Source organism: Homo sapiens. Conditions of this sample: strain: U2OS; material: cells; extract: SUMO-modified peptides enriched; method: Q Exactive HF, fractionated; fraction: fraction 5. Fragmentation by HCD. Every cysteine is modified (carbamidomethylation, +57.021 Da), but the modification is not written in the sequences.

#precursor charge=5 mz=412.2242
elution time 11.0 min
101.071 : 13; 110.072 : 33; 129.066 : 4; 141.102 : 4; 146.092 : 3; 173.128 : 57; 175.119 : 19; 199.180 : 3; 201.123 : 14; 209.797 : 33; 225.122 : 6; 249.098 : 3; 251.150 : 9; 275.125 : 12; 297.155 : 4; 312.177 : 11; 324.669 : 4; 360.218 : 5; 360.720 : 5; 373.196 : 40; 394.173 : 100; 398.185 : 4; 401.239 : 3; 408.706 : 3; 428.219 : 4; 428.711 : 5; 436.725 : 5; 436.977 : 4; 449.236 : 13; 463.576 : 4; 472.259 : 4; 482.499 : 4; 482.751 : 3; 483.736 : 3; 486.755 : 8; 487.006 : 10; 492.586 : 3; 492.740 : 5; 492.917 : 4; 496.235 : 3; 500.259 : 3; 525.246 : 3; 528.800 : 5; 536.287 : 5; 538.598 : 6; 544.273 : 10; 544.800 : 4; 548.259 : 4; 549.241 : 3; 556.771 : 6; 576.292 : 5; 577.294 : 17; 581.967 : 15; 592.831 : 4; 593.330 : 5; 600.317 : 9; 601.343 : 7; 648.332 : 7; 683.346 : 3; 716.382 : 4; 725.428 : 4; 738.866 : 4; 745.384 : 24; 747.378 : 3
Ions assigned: y1 175.119 | y2 312.177 | y3 449.236 | y3^2 225.122 | y4 577.294 | y5 648.332 | y5^2 324.669 | y6 745.384 | y6^2 373.196 | y11^2 683.346 | y12^2 747.378 | y13^3 544.273 | y14^3 581.967 | b2 201.123 | b9^2 528.800 | b10^2 592.831 | y7-NH3^2 428.711 | y8-NH3^2 492.740 | y9-NH3^2 556.771 | y12-NH3^2 738.866 | a2 173.128 | internal-LH 251.150 | internal-HH 275.125 | internal-QPA 297.155 | Imm-Q 101.071 | Imm-H 110.072 | b10^2 13C 593.330
First choice: LSILHQHVQQQPAQHHR
Certainty: almost certain
Chemical formula: C89H141N33O24
Theoretical neutral mass: 2056.0827 Da
Precursor error: +0.9 ppm
Intensity explained: 55%
From protein: Zinc finger protein 281 (ZNF281, Q9Y2X9)
Residues: 177-193
Species: Homo sapiens
Precursor neutral mass: 2056.085 Da
Residues the ladder does not order: L1-S2, H7-Q9